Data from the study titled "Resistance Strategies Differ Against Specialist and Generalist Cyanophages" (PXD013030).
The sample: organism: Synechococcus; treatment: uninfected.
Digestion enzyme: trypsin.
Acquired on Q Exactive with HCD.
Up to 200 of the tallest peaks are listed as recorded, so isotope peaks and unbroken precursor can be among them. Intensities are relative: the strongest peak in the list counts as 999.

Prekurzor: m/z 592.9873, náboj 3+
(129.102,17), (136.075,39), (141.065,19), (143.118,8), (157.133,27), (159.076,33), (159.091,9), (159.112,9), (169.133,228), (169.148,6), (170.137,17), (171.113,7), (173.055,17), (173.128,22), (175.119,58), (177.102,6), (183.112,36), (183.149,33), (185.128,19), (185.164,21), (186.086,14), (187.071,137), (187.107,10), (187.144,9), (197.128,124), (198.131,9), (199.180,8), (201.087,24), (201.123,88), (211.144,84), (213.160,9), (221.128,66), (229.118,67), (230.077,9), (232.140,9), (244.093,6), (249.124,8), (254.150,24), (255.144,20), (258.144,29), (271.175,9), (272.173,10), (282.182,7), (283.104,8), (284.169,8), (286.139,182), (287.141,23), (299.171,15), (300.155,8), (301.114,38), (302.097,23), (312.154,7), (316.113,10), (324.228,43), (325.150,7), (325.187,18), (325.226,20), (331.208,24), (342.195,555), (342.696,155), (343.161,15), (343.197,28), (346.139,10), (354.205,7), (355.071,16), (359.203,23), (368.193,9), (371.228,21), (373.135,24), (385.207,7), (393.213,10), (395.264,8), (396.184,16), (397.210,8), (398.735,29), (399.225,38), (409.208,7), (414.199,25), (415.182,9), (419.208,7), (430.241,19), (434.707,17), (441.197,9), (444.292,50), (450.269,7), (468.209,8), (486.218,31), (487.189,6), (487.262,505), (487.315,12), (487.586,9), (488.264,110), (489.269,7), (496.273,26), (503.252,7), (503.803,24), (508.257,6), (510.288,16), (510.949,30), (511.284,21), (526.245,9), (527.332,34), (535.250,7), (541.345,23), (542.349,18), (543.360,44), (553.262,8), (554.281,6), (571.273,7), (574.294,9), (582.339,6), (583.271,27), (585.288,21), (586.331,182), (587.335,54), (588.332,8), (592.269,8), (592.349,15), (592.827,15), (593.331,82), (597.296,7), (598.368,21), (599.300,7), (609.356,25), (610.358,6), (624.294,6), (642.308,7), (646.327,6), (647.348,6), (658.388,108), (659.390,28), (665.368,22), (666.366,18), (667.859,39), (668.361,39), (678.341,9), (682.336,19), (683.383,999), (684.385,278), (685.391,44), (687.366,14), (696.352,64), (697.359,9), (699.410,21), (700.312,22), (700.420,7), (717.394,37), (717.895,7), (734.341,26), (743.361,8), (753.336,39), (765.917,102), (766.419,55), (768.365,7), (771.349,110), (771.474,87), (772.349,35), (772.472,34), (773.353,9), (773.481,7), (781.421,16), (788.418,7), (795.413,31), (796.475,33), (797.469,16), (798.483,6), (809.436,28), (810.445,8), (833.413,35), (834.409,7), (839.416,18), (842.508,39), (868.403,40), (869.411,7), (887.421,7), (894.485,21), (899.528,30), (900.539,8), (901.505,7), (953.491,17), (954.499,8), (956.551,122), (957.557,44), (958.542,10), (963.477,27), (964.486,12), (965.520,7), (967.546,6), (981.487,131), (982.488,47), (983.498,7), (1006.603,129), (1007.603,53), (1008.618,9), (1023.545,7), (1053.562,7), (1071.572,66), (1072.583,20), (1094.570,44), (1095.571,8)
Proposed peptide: GEVLGDEAPLIPVGASPR
Estimated confidence: confident, 99%
PTMs: none
Chemical formula: C78H129N21O26
Error: -1.0 ppm
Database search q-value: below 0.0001
Order not shown by the fragments: G1-E2, G5-D6
Matched peaks: 683.383 -> y7, 342.195 -> y7^2, 487.262 -> y5, 684.385 -> y7 13C, 169.133 -> internal-PV-CO, 286.139 -> b3, 586.331 -> y6, 342.696 -> y7^2 13C, 187.071 -> b2, 981.487 -> b10, 1006.603 -> y10, 197.128 -> internal-PV, 771.349 -> b8, 488.264 -> y5 13C, 201.123 -> internal-EV-CO, 211.144 -> internal-PL, 229.118 -> internal-EV, 175.119 -> y1, 587.335 -> y6 13C, 1007.603 -> y10 13C, 982.488 -> b10 13C, 685.391 -> y7 13C2, 1094.570 -> b11, 324.228 -> internal-PLI, 868.403 -> b9, 753.336 -> b8-H2O, 399.225 -> b4, 772.349 -> b8 13C, 159.076 -> a2, 183.149 -> internal-PL-CO, 258.144 -> a3, 398.735 -> y8^2, 343.197 -> y7^2 13C2, 963.477 -> b10-H2O, 503.803 -> y10^2, 201.087 -> internal-EA, 373.135 -> internal-GDEA, 254.150 -> internal-PVG, 287.141 -> b3 13C, 359.203 -> y3, 302.097 -> internal-GDE, 665.368 -> y7-H2O, 700.312 -> b7, 185.164 -> internal-VL-CO, 371.228 -> a4, 255.144 -> y2-NH3, 430.241 -> y4, 666.366 -> y7-H2O 13C, 325.187 -> internal-PVGA, 953.491 -> a10, 170.137 -> internal-PV-CO 13C, 173.055 -> internal-GD, 964.486 -> b10-H2O 13C, 316.113 -> internal-DEA, 272.173 -> y2, 213.160 -> internal-VL, 773.353 -> b8 13C2, 415.182 -> internal-LGDE, 198.131 -> internal-PV 13C, 143.118 -> internal-LG-CO, 553.262 -> b6-H2O, 954.499 -> a10 13C, 743.361 -> a8, 395.264 -> internal-APLI, 1095.571 -> b11 13C, 489.269 -> y5 13C2, 282.182 -> internal-APL, 571.273 -> b6, 171.113 -> internal-LG, 869.411 -> b9 13C, 983.498 -> b10 13C2, 385.207 -> internal-VLGD